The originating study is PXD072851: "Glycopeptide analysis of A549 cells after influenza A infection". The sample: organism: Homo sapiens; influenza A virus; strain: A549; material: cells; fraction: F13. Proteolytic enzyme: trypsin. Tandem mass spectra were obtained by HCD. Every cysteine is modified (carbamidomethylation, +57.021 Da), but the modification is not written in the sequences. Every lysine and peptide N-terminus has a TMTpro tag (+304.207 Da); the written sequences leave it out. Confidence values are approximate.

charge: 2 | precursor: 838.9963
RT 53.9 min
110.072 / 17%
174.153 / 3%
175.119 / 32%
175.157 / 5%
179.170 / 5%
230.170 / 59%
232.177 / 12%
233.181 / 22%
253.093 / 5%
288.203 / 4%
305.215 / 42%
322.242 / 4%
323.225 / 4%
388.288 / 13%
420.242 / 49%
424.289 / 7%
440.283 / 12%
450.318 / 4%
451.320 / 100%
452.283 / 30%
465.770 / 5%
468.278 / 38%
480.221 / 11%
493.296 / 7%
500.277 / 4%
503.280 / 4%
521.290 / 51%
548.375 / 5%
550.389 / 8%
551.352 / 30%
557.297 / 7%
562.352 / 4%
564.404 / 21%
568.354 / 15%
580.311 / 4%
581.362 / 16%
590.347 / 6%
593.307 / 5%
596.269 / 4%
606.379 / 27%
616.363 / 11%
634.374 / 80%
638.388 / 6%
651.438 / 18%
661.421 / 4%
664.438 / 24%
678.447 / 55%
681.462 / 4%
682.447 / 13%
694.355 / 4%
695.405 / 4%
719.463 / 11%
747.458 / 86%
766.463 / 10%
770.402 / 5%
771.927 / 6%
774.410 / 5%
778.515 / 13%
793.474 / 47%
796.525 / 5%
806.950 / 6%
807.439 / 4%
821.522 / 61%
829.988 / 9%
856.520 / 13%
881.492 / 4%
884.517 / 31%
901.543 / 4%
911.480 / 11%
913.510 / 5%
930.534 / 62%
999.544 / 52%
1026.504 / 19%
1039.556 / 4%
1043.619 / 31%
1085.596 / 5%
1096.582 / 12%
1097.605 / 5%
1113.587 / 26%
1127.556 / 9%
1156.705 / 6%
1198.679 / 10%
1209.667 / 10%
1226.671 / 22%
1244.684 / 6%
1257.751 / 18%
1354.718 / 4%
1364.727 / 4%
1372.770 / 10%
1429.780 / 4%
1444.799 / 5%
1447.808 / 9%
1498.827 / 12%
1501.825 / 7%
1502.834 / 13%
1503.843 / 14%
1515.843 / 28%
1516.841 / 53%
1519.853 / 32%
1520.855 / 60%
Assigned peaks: 451.32 = y1 +K | 564.40 = y2 +L | 678.45 = y3 +N | 793.47 = y4 +D | 930.53 = y5 +H | 465.77 = y5^2 | 1043.62 = y6 +L | 1156.71 = y7 +I | 1257.75 = y8 +T | 420.24 = b1 +D | 521.29 = b2 +T | 634.37 = b3 +I | 747.46 = b4 +L | 884.52 = b5 +H | 999.54 = b6 +D | 500.28 = b6^2 | 1113.59 = b7 +N | 557.30 = b7^2 | 1226.67 = b8 +L | 661.42 = y3-17 | 913.51 = y5-17 | 503.28 = b2-18 | 616.36 = b3-18 | 493.30 = a2 | 606.38 = a3 | 719.46 = a4 | 856.52 = a5 | 1085.60 = a7 | 1198.68 = a8 | 829.99 = prec-18^2 | 253.09 = int. HD | 480.22 = int. LHDN | 110.07 = H immonium | 305.22 = cleaved tag
Top candidate: DTILHDNLK [99%]
Mods: only the fixed ones | Monoisotopic mass: 1675.9754 Da | Precursor mass error: +1.6 ppm | Intensity explained: 52% | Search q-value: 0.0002 | Protein: Guanine nucleotide-binding protein subunit alpha-13 (GNA13, Q14344) | Species: Homo sapiens | Order not shown by the fragments: none